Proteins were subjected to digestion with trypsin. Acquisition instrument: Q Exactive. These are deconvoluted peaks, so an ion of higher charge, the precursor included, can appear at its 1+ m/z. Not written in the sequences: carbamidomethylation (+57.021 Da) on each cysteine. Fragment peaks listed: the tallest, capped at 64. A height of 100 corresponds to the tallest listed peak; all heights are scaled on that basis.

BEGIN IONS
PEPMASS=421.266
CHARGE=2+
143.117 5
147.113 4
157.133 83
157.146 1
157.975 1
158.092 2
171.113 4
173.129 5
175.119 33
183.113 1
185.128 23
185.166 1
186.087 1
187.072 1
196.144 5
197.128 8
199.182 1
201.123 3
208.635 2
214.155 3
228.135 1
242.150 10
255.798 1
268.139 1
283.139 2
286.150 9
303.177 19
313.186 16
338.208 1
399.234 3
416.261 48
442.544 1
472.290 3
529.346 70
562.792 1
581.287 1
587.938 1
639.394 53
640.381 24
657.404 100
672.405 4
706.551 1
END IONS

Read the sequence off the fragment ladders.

Taking the precursor at m/z 421.266 with its charge of 2+, we get a neutral mass of 840.517 Da.

The y ions, taken from the C-terminus, build up from water plus a proton (19.018):
y1 175.119: +156.101 = R
y2 303.177: +128.058 = Q
y3 416.261: +113.084 = L/I
y4 529.346: +113.085 = L/I
y5 657.404: +128.058 = Q
MH+ - last y ion: 184.12 = a gap (could be A + L/I, in either order)

b ladder, starting at 1.007 for a proton, read from the N-terminus:
b2 185.128: +184.121 = a gap (could be A + L/I, in either order)
b3 313.186: +128.058 = Q

Combined: [gap 184.121]QLLQR. These steps give only the mass of each gap. I and L are not distinguished.

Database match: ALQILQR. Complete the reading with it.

- AL: calculated 184.121, observed 184.121
Its calculated mass is 840.518 Da, and the precursor gives 840.517.

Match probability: 0.99
Matched peaks:
  175.119 y1
  303.177 y2
  416.261 y3
  529.346 y4
  657.404 y5
  185.128 b2
  313.186 b3
  158.092 y1-NH3
  286.150 y2-NH3
  399.234 y3-NH3
  640.381 y5-NH3
  157.133 a2
  214.155 internal-LQ-CO
  242.150 internal-LQ